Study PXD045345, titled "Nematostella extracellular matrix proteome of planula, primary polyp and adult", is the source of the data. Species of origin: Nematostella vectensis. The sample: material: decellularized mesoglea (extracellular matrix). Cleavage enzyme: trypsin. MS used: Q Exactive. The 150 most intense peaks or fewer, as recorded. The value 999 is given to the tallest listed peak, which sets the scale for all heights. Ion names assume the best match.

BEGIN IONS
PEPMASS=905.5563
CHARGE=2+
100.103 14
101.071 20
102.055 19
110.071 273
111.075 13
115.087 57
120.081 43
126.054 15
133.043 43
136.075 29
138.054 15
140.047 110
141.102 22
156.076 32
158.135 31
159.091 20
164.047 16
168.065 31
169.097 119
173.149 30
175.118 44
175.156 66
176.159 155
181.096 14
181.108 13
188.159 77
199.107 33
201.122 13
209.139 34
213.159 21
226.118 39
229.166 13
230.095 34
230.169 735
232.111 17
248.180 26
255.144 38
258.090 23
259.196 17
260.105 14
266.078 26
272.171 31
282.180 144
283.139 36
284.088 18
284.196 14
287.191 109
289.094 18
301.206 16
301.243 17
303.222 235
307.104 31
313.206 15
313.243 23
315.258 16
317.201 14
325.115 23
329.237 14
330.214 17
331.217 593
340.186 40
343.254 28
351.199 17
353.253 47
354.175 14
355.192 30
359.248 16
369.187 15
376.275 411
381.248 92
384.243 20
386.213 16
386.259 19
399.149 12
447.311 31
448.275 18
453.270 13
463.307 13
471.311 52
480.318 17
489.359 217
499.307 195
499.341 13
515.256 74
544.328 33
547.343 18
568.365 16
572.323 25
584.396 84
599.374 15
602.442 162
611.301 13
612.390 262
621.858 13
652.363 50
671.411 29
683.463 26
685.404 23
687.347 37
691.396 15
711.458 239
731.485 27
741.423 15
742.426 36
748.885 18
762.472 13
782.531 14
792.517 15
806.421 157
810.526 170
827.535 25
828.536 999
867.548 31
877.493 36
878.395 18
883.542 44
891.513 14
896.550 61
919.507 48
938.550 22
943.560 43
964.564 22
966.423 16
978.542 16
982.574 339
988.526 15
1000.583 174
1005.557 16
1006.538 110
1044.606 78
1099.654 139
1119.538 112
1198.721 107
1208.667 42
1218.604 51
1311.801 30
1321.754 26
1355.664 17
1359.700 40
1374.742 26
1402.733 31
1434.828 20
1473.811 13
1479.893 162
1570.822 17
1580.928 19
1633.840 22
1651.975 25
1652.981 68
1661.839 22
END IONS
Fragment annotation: 376.275 y1, 489.359 y2, 602.442 y3, 731.485 y4, 828.536 y5, 943.560 y6, 1000.583 y7, 1099.654 y8, 1198.721 y9, 1311.801 y10, 1479.893 y12, 331.217 b1, 499.307 b3, 612.390 b4, 711.458 b5, 810.526 b6, 867.548 b7, 982.574 b8, 1208.667 b10, 1321.754 b11, 1434.828 b12, 359.248 y1-NH3, 792.517 b6-H2O, 964.564 b8-H2O, 303.222 a1, 471.311 a3, 584.396 a4, 683.463 a5, 782.531 a6, 896.550 p-H2O²⁺, 141.102 internal-PA-CO, 169.097 internal-PA, 213.159 internal-IV, 282.180 internal-PAI, 284.196 internal-AIV, 340.186 internal-PEI, 381.248 internal-PAIV, 399.149 internal-GDPE, 453.270 internal-PEIL, 480.318 internal-PAIVV, 102.055 immonium E, 230.169 cleaved tag
Candidate sequences:
- (tmt)-TPAIVVGDPEILK(tmt) - high, 99%
Modifications: a TMT 6/10/11-plex tag on the N-terminus and a TMT 6/10/11-plex tag on K13
Elemental formula: C78[13C]8H146N16[15N]2O23
Monoisotopic mass: 1809.1017 Da
Explained intensity: 63%
Order not fixed by the main ion series: P2-A3